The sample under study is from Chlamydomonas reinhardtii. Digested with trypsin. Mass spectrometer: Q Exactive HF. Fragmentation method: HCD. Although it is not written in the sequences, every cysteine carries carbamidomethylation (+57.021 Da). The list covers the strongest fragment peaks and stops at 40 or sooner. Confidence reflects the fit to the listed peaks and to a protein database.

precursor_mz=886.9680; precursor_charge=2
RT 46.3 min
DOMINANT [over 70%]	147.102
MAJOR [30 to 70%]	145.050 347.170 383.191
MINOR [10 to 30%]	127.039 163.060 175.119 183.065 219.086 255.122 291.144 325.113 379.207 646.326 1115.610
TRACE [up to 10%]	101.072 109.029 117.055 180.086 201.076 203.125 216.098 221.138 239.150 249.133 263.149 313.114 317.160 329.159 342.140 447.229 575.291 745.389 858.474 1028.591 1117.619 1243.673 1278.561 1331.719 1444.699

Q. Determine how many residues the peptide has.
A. It contains 18 residues.

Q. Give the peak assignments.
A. {"175.119": "y1 +R", "447.229": "y5", "575.291": "y6 +Q", "646.326": "y7 +A", "745.389": "y8 +V", "858.474": "y9 +L", "1028.591": "y11 +GL", "1115.610": "y12 +S", "1243.673": "y13 +Q", "101.072": "immonium Q"}

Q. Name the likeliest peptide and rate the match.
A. LSQNSQSGLLVAQGGSAR
Reliability: secure
Also possible: nothing close

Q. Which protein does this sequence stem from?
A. Right handed beta helix domain-containing protein (CHLRE_17g731500v5, A0A2K3CR08), residues 543 to 560.